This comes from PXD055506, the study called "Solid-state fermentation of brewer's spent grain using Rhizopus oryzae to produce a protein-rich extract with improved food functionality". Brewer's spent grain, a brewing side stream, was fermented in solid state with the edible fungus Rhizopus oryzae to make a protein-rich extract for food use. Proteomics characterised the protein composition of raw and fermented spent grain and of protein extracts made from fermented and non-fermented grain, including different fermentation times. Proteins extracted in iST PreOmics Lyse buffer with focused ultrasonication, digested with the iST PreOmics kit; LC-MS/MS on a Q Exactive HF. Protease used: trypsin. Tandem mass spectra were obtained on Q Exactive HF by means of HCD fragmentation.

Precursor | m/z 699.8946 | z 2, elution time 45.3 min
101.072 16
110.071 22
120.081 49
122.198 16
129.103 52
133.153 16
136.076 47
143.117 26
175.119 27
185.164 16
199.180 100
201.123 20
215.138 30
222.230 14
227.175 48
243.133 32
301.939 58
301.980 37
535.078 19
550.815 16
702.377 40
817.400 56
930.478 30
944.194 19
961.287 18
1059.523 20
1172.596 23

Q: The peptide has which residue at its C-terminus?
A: Arginine, written R.

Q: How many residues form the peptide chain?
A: Length: 12 residues.

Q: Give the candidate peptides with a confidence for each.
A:
* LILELN(deam)GEEIVR (prob. 99%)

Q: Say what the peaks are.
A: [(175.119, "y1"), (199.180, "a2"), (227.175, "b2"), (702.377, "y6"), (817.400, "y7"), (930.478, "y8"), (1059.523, "y9"), (1172.596, "y10")]